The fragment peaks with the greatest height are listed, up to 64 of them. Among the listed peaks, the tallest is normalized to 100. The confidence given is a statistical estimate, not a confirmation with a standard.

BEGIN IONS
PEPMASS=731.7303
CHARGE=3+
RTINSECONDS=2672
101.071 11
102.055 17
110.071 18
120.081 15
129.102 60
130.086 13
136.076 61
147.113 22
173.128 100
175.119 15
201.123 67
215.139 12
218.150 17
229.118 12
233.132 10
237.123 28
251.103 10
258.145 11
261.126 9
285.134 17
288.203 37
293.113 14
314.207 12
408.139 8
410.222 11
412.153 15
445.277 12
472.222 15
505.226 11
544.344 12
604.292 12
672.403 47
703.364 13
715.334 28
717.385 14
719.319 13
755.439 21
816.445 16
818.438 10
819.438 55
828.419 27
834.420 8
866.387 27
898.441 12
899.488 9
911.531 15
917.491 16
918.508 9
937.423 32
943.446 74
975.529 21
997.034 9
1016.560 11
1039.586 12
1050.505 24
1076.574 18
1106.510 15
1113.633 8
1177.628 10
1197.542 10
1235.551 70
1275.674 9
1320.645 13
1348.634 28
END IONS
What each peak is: 147.113 [y1], 218.150 [y2], 445.277 [y4], 544.344 [y5], 672.403 [y7], 819.438 [y8], 410.222 [y8(2+)], 918.508 [y9], 975.529 [y10], 1076.574 [y11], 1177.628 [y12], 997.034 [y20(2+)], 201.123 [b2], 314.207 [b3], 816.445 [b8], 917.491 [b9], 1016.560 [b10], 1275.674 [b13], 129.102 [y1-18], 130.086 [y1-17], 755.439 [y8-64], 911.531 [y10-64], 899.488 [b9-18], 173.128 [a2], 258.145 [internal TGV]
Proposed peptides:
1. TVLTGTKDTVTTGVM[Oxidation]GAVNLAK - secure
Mass error: -1.4 ppm
Explained intensity: 43%
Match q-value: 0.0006
Measured neutral mass: 2192.169 Da
Order not fixed by the main ion series: T1-V2, T4-D8, G16-A17, N19-L20

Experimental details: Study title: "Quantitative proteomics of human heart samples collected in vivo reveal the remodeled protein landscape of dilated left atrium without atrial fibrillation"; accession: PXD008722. Taxonomy: Homo sapiens. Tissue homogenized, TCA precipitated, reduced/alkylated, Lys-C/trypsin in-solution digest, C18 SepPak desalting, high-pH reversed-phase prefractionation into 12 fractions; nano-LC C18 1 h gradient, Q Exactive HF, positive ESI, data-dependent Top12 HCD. Experimental condition: material: right atrium biopsy; clinical group: mitral valve regurgitation; fraction: 3. Proteins were cut into peptides with trypsin. Method used for fragmentation: HCD.